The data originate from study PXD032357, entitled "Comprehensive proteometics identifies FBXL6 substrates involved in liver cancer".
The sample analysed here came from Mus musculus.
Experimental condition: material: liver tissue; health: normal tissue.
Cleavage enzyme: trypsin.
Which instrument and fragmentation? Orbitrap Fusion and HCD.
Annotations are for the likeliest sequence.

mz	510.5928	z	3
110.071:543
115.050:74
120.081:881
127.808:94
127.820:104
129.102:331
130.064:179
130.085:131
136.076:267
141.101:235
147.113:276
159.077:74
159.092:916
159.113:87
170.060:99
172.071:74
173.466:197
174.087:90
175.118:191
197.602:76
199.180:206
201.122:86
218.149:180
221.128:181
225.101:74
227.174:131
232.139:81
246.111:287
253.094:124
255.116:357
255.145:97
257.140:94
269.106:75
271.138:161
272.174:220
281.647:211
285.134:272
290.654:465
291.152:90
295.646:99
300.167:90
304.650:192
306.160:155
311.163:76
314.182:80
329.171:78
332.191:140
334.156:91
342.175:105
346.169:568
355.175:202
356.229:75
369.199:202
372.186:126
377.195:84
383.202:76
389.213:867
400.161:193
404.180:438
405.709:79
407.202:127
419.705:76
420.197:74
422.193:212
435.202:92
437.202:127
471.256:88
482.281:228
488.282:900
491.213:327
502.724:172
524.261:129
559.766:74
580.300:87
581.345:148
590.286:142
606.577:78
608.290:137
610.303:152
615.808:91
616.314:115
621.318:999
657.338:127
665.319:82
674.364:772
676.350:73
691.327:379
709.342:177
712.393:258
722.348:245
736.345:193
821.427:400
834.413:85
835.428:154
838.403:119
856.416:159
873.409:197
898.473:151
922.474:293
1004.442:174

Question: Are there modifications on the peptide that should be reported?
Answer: None.

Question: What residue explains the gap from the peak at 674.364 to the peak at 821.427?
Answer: The peaks are 147.063 apart, matching phenylalanine (F) with residue mass 147.068.

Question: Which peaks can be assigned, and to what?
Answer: 147.113 [y1+ +K]; 218.149 [y2+ +A]; 332.191 [y3+ +N]; 389.213 [y4+ +G]; 488.282 [y5+ +V]; 674.364 [y6+ +W]; 821.427 [y7+ +F]; 922.474 [y8+ +T]; 285.134 [b2+ +HF]; 422.193 [b3+ +H]; 255.116 [b4++ +S]; 608.290 [b5+ +V]; 304.650 [b5++]; 709.342 [b6+ +T]; 355.175 [b6++]; 856.416 [b7+ +F]; 129.102 [y1-H2O+]; 130.085 [y1-NH3+]; 201.122 [y2-NH3+]; 314.182 [y3-H2O+]; 372.186 [y4-NH3+]; 471.256 [y5-NH3+]; 657.338 [y6-NH3+]; 329.171 [y6-NH3++]; 404.180 [b3-H2O+]; 491.213 [b4-H2O+]; 246.111 [b4-H2O++]; 590.286 [b5-H2O+]; 295.646 [b5-H2O++]; 691.327 [b6-H2O+]; 346.169 [b6-H2O++]; 838.403 [b7-H2O+]; 419.705 [b7-H2O++]; 257.140 [a2+]; 580.300 [a5+]; 172.071 [int(GN)]; 271.138 [int(VGN)]; 306.160 [int(FW-CO)]; 334.156 [int(FW)]; 342.175 [int(VGNA)]; 435.202 [int(TFW)]; 110.071 [immonium H]; 120.081 [immonium F]; 159.092 [immonium W]

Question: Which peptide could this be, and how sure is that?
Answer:
1. HFHSVTFWVGNAK, probability 0.99

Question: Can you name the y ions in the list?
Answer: y1, y2, y3, y4, y5, y6, y7 and y8.

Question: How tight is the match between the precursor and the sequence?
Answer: By calculation the m/z is 510.5931, which means an error of -0.6 ppm.